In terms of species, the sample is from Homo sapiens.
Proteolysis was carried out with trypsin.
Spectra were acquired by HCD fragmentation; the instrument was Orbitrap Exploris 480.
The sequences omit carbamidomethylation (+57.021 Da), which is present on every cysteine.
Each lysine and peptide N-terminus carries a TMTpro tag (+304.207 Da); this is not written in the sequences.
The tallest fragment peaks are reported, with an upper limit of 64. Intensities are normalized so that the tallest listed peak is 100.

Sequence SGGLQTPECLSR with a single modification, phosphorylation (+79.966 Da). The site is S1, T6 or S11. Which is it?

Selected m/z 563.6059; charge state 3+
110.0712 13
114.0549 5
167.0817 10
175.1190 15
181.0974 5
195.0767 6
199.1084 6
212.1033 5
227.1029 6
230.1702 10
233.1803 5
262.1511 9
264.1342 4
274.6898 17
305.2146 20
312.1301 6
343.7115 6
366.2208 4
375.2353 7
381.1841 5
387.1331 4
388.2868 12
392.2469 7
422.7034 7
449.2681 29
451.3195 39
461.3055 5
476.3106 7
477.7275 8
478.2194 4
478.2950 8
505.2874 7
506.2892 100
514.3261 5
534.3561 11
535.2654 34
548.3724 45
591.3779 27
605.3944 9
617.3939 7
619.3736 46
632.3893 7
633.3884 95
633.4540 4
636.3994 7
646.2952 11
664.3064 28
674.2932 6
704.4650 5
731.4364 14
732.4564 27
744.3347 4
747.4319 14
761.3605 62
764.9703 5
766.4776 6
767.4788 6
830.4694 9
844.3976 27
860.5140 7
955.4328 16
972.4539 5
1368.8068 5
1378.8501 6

Evidence: b2 at 449.2681, b3 at 506.2892 and b4 at 619.3736. Fits T6. Does not fit S1. The assignment to T6 agrees with y4 at 535.2654, y5 at 664.3064 and y6 at 761.3605, while the assignment to S11 does not. SGGLQT(+79.97)PECLSR, with T6 as the site.

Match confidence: almost certain, 99%
Peak annotations: y1 175.12 | y2 262.15 | y3 375.24 | y4 535.27 | y5 664.31 | y6 761.36 | y6++ 381.18 | b1 392.25 | b2 449.27 | b3 506.29 | b4 619.37 | b5 747.43 | y5-H2O 646.30 | y6-NH3 744.33 | y7-H3PO4 844.40 | y7-H3PO4++ 422.70 | y8-H3PO4 972.45 | b6-H3PO4 830.47 | a3 478.30 | a4 591.38 | PE-CO internal 199.11 | PE internal 227.10 | PEC internal 387.13 | tag ion 305.21